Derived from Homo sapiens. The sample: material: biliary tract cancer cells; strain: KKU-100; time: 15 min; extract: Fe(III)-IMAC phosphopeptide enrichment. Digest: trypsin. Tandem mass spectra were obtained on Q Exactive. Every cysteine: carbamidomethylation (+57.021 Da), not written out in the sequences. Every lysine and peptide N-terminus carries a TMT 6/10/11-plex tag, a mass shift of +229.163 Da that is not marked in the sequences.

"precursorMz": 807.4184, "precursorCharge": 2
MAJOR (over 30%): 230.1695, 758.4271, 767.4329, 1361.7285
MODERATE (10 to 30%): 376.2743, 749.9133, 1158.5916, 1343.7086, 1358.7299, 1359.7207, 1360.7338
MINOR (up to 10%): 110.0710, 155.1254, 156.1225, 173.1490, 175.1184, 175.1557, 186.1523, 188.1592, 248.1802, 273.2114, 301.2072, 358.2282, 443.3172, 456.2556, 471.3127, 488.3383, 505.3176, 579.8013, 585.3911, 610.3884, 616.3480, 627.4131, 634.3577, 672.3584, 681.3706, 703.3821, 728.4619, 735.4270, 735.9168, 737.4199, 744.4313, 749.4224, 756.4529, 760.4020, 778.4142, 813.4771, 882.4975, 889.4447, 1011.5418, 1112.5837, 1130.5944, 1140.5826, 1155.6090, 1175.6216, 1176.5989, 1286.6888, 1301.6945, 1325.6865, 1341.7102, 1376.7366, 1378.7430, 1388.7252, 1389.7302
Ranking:
#1 AGLREGS[Phospho]EEK, 99%
Intensity explained: 46% | Protein: Band 4.1-like protein 1 (EPB41L1, Q9H4G0) | Position in protein: 558-567 | Neutral mass: 1612.822 Da
Ions assigned:
230.1695 tag ion
273.2114 a1
301.2072 b1
358.2282 b2
376.2743 y1
443.3172 a3
456.2556 int. GLRE
471.3127 b3
505.3176 y2
610.3884 b4-NH3
616.3480 y3-H2O
627.4131 b4
634.3577 y3
703.3821 y4-H3PO4
728.4619 a5
756.4529 b5
758.4271 prec-H3PO4 2+
760.4020 y5-H3PO4
813.4771 b6
882.4975 b7-H3PO4
889.4447 y6-H3PO4
1011.5418 b8-H3PO4
1140.5826 b9-H3PO4